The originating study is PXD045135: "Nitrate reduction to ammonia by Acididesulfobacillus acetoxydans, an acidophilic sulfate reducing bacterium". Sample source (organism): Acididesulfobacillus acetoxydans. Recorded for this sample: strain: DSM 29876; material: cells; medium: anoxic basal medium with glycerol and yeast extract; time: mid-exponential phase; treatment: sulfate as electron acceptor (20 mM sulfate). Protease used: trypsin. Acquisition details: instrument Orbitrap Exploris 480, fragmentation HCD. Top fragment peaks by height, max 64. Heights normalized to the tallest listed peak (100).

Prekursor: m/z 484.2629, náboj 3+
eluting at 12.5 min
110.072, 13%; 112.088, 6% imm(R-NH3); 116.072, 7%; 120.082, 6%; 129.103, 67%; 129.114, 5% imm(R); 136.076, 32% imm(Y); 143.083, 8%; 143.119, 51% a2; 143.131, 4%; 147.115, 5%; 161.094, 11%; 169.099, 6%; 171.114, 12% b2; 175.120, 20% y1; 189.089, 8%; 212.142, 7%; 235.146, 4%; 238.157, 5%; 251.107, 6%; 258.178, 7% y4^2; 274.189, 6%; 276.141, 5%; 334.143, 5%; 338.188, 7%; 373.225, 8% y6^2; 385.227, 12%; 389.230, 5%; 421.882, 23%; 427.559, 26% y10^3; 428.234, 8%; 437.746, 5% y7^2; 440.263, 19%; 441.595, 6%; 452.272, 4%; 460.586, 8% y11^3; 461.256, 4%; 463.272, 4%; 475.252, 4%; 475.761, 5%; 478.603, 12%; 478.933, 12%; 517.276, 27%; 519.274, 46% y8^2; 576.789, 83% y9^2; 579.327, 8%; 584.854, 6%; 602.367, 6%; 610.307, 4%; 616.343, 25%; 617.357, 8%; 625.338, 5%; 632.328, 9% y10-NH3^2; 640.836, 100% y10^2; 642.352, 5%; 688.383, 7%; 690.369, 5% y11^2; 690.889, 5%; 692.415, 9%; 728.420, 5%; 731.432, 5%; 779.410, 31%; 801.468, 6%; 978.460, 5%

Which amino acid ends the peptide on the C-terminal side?
The residue is arginine (R).

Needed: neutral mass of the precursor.
The neutral mass is 1449.767 Da, from (m/z − 1.00728) × 3.

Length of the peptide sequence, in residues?
Peptide length = 12 residues.

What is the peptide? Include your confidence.
AVKDYETEIARR
Confidence in the match: very high
Could also be: n/a